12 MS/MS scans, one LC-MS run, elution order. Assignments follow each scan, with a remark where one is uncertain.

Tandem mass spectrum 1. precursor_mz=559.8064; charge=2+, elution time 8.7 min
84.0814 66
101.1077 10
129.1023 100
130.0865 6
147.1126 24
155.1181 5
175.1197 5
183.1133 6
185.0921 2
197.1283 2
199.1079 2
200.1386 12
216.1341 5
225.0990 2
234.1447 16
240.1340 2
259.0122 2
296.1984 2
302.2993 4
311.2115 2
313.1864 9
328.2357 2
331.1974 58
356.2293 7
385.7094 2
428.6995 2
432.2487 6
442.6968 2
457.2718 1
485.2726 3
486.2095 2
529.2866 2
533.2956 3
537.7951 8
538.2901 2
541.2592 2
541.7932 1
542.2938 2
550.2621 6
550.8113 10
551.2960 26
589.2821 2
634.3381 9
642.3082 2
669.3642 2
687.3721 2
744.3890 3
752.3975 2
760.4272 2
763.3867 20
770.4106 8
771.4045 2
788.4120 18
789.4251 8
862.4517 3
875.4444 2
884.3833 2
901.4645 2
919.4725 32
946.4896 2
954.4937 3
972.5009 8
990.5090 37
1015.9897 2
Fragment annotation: 147.1126 -> y1; 234.1447 -> y2; 331.1974 -> y3; 432.2487 -> y4; 533.2956 -> y5; 634.3381 -> y6; 763.3867 -> y7; 862.4517 -> y8; 919.4725 -> y9; 990.5090 -> y10; 200.1386 -> b2; 356.2293 -> b4; 485.2726 -> b5; 687.3721 -> b7; 788.4120 -> b8; 972.5009 -> b10; 129.1023 -> y1-H2O; 130.0865 -> y1-NH3; 216.1341 -> y2-H2O; 313.1864 -> y3-H2O; 901.4645 -> y9-H2O; 183.1133 -> b2-NH3; 240.1340 -> b3-NH3; 669.3642 -> b7-H2O; 770.4106 -> b8-H2O; 385.7094 -> b8-H2O++; 954.4937 -> b10-H2O; 101.1077 -> a1; 328.2357 -> a4; 551.2960 -> precursor-NH3++; 185.0921 -> int. PS; 199.1079 -> int. TP; 84.0814 -> K-NH3 immonium
Candidate: KAGVETTTPSK
Match confidence: confident

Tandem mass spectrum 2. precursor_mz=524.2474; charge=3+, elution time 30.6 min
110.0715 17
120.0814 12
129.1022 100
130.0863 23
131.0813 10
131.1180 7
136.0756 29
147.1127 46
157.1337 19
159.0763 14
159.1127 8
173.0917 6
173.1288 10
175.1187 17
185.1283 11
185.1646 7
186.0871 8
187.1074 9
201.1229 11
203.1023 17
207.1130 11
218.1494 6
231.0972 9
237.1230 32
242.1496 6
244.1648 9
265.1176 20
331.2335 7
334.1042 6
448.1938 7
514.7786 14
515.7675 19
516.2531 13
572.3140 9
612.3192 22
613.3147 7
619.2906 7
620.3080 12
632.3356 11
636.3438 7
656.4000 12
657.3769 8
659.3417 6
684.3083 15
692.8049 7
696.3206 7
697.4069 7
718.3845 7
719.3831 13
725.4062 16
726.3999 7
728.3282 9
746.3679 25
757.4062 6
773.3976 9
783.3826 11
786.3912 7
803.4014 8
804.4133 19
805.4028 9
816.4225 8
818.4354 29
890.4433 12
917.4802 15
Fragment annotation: 147.1127 -> y1; 619.2906 -> y11++; 692.8049 -> y12++; 728.3282 -> y13++; 185.1283 -> b2; 129.1022 -> y1-H2O; 130.0863 -> y1-NH3; 173.0917 -> y3-H2O++; 696.3206 -> y13-CH4SO++; 157.1337 -> a2
Candidate: IAM[Oxidation]DAASSEWKSEK selected as M+2
Match confidence: possible

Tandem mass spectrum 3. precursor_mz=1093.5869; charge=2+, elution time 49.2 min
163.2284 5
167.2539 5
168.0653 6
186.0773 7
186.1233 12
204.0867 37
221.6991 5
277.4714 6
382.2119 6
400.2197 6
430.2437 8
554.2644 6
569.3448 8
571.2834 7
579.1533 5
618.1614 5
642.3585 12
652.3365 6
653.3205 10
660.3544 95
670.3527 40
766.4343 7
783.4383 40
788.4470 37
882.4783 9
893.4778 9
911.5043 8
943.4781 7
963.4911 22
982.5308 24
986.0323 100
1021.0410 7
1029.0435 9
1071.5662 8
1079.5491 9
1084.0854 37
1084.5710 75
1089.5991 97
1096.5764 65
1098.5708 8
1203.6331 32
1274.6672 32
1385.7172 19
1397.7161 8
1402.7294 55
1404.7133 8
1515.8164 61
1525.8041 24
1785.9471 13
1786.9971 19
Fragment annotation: 660.3544 -> y6; 788.4470 -> y7; 1089.5991 -> y10; 1203.6331 -> y11; 1274.6672 -> y12; 1402.7294 -> y13; 1515.8164 -> y14; 1785.9471 -> y17; 893.4778 -> y17++; 986.0323 -> y19++; 400.2197 -> b4; 571.2834 -> b6; 670.3527 -> b7; 783.4383 -> b8; 911.5043 -> b9; 982.5308 -> b10; 1096.5764 -> b11; 1397.7161 -> b14; 1525.8041 -> b15; 963.4911 -> b19++; 1071.5662 -> y10-H2O; 1385.7172 -> y13-NH3; 382.2119 -> b4-H2O; 554.2644 -> b6-NH3; 652.3365 -> b7-H2O; 653.3205 -> b7-NH3; 1079.5491 -> b11-NH3; 642.3585 -> a7; 1084.0854 -> precursor-H2O++; 1084.5710 -> precursor-NH3++; 186.1233 -> int. GK; 430.2437 -> int. PGFK
Candidate: VDGKGNVIQANPGFKPSSEIK selected as M+1
Match confidence: confident

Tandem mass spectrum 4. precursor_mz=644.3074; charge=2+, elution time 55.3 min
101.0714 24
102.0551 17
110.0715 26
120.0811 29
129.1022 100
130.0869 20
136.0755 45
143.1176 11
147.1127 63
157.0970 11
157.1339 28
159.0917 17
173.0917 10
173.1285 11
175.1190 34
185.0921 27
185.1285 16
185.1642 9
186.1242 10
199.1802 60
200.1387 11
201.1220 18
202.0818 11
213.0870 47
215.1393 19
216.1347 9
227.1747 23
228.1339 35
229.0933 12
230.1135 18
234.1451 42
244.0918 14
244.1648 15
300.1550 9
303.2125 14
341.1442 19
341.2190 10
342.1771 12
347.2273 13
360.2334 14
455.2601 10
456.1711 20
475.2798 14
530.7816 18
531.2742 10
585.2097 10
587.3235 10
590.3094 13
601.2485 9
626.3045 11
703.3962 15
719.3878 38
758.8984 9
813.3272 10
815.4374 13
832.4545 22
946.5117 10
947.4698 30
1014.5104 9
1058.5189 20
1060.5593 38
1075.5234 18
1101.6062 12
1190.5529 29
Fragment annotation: 147.1127 -> y1; 234.1451 -> y2; 347.2273 -> y3; 475.2798 -> y4; 590.3094 -> y5; 703.3962 -> y6; 832.4545 -> y7; 947.4698 -> y8; 1075.5234 -> y9; 1190.5529 -> y10; 213.0870 -> b2; 341.1442 -> b3; 456.1711 -> b4; 585.2097 -> b5; 813.3272 -> b7; 129.1022 -> y1-H2O; 130.0869 -> y1-NH3; 216.1347 -> y2-H2O; 185.0921 -> a2; 101.0714 -> Q immonium; 102.0551 -> E immonium
Candidate: PDQDELDQLSK
Match confidence: confident

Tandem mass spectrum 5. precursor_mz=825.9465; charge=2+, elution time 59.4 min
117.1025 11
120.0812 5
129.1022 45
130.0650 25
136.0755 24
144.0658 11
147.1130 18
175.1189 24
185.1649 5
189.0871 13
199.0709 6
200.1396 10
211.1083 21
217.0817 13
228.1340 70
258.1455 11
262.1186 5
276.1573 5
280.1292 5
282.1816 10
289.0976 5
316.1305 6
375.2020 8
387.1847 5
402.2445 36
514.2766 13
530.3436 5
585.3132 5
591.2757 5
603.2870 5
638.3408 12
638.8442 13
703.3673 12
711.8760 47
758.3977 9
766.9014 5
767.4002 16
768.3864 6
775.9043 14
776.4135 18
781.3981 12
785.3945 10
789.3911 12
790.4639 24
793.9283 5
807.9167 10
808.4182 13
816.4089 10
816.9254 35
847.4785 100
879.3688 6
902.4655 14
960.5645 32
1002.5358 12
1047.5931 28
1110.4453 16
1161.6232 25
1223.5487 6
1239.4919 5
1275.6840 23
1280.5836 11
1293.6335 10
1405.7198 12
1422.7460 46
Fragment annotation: 175.1189 -> y1; 402.2445 -> y4; 530.3436 -> y5; 790.4639 -> y7; 847.4785 -> y8; 960.5645 -> y9; 1047.5931 -> y10; 1161.6232 -> y11; 1275.6840 -> y12; 638.3408 -> y12++; 1422.7460 -> y13; 711.8760 -> y13++; 775.9043 -> y14++; 228.1340 -> b2; 375.2020 -> b3; 603.2870 -> b5; 1405.7198 -> y13-NH3; 703.3673 -> y13-NH3++; 766.9014 -> y14-H2O++; 767.4002 -> y14-NH3++; 211.1083 -> b2-NH3; 785.3945 -> b7-H2O; 200.1396 -> a2; 816.9254 -> precursor-NH3++; 258.1455 -> int. SIG; 262.1186 -> int. FN; 120.0812 -> F immonium; 136.0755 -> Y immonium; 638.8442 -> y12++ 13C
Candidate: VQFNNSIGPYKGGLR selected as M+1
Match confidence: confident

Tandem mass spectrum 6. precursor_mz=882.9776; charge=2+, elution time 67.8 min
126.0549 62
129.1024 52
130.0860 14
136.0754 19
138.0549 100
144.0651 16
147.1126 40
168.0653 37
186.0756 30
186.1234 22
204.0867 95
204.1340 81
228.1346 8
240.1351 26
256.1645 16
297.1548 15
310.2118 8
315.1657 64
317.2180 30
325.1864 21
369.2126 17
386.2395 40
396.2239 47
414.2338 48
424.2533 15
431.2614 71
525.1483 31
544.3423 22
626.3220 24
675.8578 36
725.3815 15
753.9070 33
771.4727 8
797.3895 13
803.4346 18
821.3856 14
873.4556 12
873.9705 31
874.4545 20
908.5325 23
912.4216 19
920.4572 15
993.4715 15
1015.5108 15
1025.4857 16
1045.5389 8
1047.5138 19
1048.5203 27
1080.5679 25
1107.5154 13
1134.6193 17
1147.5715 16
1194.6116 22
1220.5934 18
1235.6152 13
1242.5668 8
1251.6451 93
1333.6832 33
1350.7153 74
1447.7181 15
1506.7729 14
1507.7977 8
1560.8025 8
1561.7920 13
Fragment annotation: 147.1126 -> y1; 204.1340 -> y2; 317.2180 -> y3; 431.2614 -> y4; 544.3423 -> y5; 771.4727 -> y7; 908.5325 -> y8; 1080.5679 -> y10; 1194.6116 -> y11; 1251.6451 -> y12; 626.3220 -> y12++; 1350.7153 -> y13; 675.8578 -> y13++; 725.3815 -> y14++; 1506.7729 -> y15; 753.9070 -> y15++; 803.4346 -> y16++; 315.1657 -> b4; 414.2338 -> b5; 993.4715 -> b11; 1107.5154 -> b12; 1220.5934 -> b13; 1333.6832 -> b14; 1447.7181 -> b15; 1560.8025 -> b16; 129.1024 -> y1-H2O; 130.0860 -> y1-NH3; 186.1234 -> y2-H2O; 240.1351 -> b3-H2O; 297.1548 -> b4-H2O; 396.2239 -> b5-H2O; 386.2395 -> a5; 873.4556 -> precursor-H2O++; 873.9705 -> precursor-NH3++; 228.1346 -> int. NL; 256.1645 -> int. VGV
Candidate: ASVGVVGNGDHNLINIGK selected as M+1
Match confidence: confident

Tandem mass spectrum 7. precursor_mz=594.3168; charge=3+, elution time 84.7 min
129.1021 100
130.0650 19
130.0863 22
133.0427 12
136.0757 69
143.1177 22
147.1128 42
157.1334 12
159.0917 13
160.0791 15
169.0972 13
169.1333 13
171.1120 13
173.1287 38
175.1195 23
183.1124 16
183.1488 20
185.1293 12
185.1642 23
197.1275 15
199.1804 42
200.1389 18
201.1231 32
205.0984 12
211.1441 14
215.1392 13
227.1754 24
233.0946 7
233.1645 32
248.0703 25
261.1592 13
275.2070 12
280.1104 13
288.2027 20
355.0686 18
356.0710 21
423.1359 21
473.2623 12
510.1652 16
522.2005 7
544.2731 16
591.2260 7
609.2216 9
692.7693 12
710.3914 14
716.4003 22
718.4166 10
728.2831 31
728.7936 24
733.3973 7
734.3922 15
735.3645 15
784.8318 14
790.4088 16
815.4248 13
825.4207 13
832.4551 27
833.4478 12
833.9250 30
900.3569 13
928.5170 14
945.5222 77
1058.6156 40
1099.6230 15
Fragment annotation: 147.1128 -> y1; 275.2070 -> y2; 718.4166 -> y6; 832.4551 -> y7; 945.5222 -> y8; 1058.6156 -> y9; 710.3914 -> y12++; 790.4088 -> y13++; 833.9250 -> y14++; 201.1231 -> b2; 129.1021 -> y1-H2O; 130.0863 -> y1-NH3; 815.4248 -> y7-NH3; 928.5170 -> y8-NH3; 825.4207 -> y14-NH3++; 183.1124 -> b2-H2O; 173.1287 -> a2; 510.1652 -> int. SC[Carbamidomethyl]FD; 522.2005 -> int. C[Carbamidomethyl]FDV; 133.0427 -> C(cam) immonium
Candidate: ISC[Carbamidomethyl]FDVILNNEVTKK selected as M+1
Match confidence: confident

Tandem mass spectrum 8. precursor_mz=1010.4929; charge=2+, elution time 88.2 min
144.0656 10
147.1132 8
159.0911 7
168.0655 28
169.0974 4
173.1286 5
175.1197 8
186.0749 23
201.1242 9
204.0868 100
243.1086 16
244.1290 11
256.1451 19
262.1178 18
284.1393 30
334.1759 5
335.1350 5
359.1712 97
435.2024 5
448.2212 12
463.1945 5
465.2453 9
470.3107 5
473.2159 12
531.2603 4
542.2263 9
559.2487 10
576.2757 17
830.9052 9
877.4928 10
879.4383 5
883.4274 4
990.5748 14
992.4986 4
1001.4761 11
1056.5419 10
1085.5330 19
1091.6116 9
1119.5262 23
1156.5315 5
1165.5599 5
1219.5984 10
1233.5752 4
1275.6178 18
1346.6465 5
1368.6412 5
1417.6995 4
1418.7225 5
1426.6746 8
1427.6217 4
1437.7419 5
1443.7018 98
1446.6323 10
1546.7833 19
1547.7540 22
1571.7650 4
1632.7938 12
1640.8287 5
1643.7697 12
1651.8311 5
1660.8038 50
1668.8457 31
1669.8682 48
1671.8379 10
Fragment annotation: 262.1178 -> y2; 359.1712 -> y3; 473.2159 -> y4; 1119.5262 -> y9; 1275.6178 -> y11; 1346.6465 -> y12; 1443.7018 -> y13; 1571.7650 -> y14; 334.1759 -> b3; 448.2212 -> b4; 576.2757 -> b5; 1056.5419 -> b10; 1219.5984 -> b11; 1417.6995 -> b13; 1546.7833 -> b14; 1660.8038 -> b15; 830.9052 -> b15++; 879.4383 -> b16++; 1426.6746 -> y13-NH3; 559.2487 -> b5-NH3; 883.4274 -> b9-NH3; 1643.7697 -> b15-NH3; 1001.4761 -> precursor-NH3++; 169.0974 -> int. PA; 243.1086 -> int. NQ; 256.1451 -> int. PW-CO; 284.1393 -> int. PW; 335.1350 -> int. GYN; 463.1945 -> int. GYNQ; 159.0911 -> W immonium
Candidate: IGYNQPAGVRYPTENPWG selected as M+1
Match confidence: confident

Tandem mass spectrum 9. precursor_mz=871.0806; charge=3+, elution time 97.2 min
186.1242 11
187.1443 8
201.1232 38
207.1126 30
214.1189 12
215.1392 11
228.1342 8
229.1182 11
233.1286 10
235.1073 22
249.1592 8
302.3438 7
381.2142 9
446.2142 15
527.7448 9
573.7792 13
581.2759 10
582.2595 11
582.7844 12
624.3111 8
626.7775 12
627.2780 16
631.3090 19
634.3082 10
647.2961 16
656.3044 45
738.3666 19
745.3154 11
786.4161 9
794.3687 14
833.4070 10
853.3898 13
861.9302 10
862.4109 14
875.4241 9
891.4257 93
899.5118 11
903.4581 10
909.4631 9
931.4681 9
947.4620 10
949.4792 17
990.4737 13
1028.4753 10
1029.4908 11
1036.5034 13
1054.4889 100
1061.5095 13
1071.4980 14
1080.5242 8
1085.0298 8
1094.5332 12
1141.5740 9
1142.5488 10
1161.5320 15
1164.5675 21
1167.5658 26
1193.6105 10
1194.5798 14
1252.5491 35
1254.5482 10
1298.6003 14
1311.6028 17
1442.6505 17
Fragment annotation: 381.2142 -> y3; 631.3090 -> y5; 794.3687 -> y6; 891.4257 -> y7; 446.2142 -> y7++; 1054.4889 -> y8; 527.7448 -> y8++; 1167.5658 -> y9; 1298.6003 -> y10; 235.1073 -> b2; 786.4161 -> b7; 949.4792 -> b8; 1036.5034 -> b9; 1164.5675 -> b10; 582.7844 -> b10++; 1311.6028 -> b11; 656.3044 -> b11++; 1442.6505 -> b12; 931.4681 -> b8-H2O; 573.7792 -> b10-H2O++; 647.2961 -> b11-H2O++; 207.1126 -> a2; 187.1443 -> int. LT-CO; 215.1392 -> int. LT; 582.2595 -> int. PYSYA; 745.3154 -> int. PYSYAY
Candidate: AYLTIHSYSQM[Oxidation]MIYPYSYAYK selected as M+2
Match confidence: confident

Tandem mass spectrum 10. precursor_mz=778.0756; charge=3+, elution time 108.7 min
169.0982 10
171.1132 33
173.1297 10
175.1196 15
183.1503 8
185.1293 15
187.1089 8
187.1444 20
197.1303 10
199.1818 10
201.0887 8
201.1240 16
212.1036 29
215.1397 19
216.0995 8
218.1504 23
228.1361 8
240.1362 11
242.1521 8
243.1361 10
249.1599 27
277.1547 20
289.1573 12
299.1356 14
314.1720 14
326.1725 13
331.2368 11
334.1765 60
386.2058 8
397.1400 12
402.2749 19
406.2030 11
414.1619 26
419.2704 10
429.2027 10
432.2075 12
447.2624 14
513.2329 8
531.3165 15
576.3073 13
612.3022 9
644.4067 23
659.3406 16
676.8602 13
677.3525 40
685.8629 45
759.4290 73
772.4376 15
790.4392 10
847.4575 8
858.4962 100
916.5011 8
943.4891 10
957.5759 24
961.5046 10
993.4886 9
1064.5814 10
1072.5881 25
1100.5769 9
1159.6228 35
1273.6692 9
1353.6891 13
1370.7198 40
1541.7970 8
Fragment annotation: 218.1504 -> y2; 331.2368 -> y3; 402.2749 -> y4; 531.3165 -> y5; 644.4067 -> y6; 759.4290 -> y7; 858.4962 -> y8; 957.5759 -> y9; 1072.5881 -> y10; 1159.6228 -> y11; 1273.6692 -> y12; 1370.7198 -> y13; 685.8629 -> y13++; 1541.7970 -> y15; 171.1132 -> b2; 334.1765 -> b3; 447.2624 -> b4; 576.3073 -> b5; 677.3525 -> b6; 790.4392 -> b7; 847.4575 -> b8; 961.5046 -> b9; 201.1240 -> y2-NH3; 1353.6891 -> y13-NH3; 676.8602 -> y13-H2O++; 659.3406 -> b6-H2O; 772.4376 -> b7-H2O; 943.4891 -> b9-H2O; 419.2704 -> a4; 185.1293 -> int. AI; 187.1444 -> int. TL-CO; 197.1303 -> int. TL-H2O; 201.0887 -> int. EA; 212.1036 -> int. NP; 215.1397 -> int. TL; 243.1361 -> int. IE; 249.1599 -> int. YI-CO; 277.1547 -> int. YI; 299.1356 -> int. PNS; 314.1720 -> int. DVV; 386.2058 -> int. TLGN; 414.1619 -> int. PNSD; 429.2027 -> int. DVVD; 513.2329 -> int. PNSDV; 612.3022 -> int. PNSDVV
Candidate: AVYIETLGNPNSDVVDIEAIAK selected as M+1
Match confidence: possible
Also possible: AVYIETLGNPNSDVVDIEALAK selected as M+1, possible
Mass alone cannot separate the I and L versions.

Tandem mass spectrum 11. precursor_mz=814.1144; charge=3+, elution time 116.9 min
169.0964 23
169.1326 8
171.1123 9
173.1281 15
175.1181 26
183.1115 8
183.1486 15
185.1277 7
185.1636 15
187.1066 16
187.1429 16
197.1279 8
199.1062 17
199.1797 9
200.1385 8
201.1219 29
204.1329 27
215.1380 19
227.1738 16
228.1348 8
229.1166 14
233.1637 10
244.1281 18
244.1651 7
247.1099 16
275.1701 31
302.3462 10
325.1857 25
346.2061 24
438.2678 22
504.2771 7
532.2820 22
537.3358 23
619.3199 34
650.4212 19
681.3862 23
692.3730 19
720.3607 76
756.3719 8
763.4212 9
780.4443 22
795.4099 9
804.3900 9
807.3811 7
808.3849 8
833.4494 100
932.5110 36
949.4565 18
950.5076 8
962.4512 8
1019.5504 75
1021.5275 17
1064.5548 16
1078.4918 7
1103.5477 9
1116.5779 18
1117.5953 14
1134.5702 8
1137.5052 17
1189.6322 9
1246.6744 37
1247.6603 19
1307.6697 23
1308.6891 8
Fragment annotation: 204.1329 -> y2; 275.1701 -> y3; 346.2061 -> y4; 532.2820 -> y5; 619.3199 -> y6; 720.3607 -> y7; 833.4494 -> y8; 932.5110 -> y9; 1019.5504 -> y10; 1189.6322 -> y12; 1246.6744 -> y13; 244.1281 -> b3; 681.3862 -> b7; 780.4443 -> b8; 1307.6697 -> b14; 187.1066 -> y2-NH3; 763.4212 -> b8-NH3; 169.1326 -> int. VP-CO; 171.1123 -> int. GL; 173.1281 -> int. LS-CO; 183.1115 -> int. LS-H2O; 187.1429 -> int. LT-CO; 197.1279 -> int. VP; 200.1385 -> int. LN-CO; 201.1219 -> int. LS; 215.1380 -> int. LT; 228.1348 -> int. LN; 325.1857 -> int. PLN; 438.2678 -> int. PLNL; 537.3358 -> int. PLNLV; 650.4212 -> int. PLNLVI
Candidate: SGVPLNLVINDAGGLSVLTSWAAGK selected as M+1
Match confidence: probable

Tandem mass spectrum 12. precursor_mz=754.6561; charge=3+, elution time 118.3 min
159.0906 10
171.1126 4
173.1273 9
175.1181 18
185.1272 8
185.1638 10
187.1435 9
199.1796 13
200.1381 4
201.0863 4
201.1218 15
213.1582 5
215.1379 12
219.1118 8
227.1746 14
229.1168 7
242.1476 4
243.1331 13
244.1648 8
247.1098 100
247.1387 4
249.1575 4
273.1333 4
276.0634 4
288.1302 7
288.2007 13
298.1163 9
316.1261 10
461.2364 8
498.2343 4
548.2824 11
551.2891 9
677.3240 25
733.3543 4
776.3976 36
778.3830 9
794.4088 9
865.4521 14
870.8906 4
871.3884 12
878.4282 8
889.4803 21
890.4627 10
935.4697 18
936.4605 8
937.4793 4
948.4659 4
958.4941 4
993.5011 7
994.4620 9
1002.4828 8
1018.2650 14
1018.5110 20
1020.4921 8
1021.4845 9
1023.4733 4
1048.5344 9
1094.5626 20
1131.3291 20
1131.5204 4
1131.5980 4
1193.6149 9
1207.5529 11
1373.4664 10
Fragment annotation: 175.1181 -> y1; 288.2007 -> y2; 548.2824 -> y4; 677.3240 -> y5; 776.3976 -> y6; 889.4803 -> y7; 1018.5110 -> y8; 1131.5980 -> y9; 870.8906 -> y14++; 276.0634 -> b2; 1018.2650 -> b8; 1373.4664 -> b11
Candidate: C[Carbamidomethyl]DM[Oxidation]VDDDELLELVEMEIR + a sodium ion in place of a proton (+21.982 Da) (site open)
Match confidence: probable

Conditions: The digestion used trypsin.